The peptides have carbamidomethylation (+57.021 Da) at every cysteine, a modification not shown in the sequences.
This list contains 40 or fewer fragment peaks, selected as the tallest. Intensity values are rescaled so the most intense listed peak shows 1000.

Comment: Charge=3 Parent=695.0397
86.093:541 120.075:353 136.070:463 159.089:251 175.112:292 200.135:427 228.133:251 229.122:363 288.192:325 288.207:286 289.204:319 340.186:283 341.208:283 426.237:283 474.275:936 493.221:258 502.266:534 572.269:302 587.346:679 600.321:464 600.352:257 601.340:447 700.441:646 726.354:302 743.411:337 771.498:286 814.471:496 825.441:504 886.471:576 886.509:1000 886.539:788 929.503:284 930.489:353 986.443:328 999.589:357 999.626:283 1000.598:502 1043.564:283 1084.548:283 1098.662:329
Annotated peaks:
288.21	y2 +IR
474.28	y4 +AD
587.35	y5 +L
700.44	y6 +L
886.51	y8 +DA
999.59	y9 +I
1098.66	y10 +V
726.35	b7
493.22	b9(2+) +VC
229.12	y4-NH3(2+)
86.09	immonium L/I
Sequence: GPGKQEEVCVIDALLADIR (fairly high)
Modifications: only the fixed ones
Calculated monoisotopic mass: 2082.0779 Da
Explained intensity: 34%
Backbone bonds with an ion: 8 of 18
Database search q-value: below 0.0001
Source protein: Inverted formin-2 (INF2, Q27J81)
Protein's organism: Homo sapiens
Measured neutral mass: 2082.097 Da
Residues whose order the peaks leave open: G1-E7, V8-C9, D12-A13, A16-D17, I18-R19

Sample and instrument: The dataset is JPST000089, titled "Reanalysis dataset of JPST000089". Species: Homo sapiens. Fibroblast protein digest analysed without prefractionation on a 2 m monolithic silica C18 capillary column, TripleTOF 5600; searched with ProteinPilot, X!Tandem and Comet against UniProt/Swiss-Prot human, 1% FDR by target-decoy. Recorded for this sample: strain: TIG-120; material: dermal fibroblast cells. The proteins were cleaved with trypsin. The data come from TripleTOF 5600.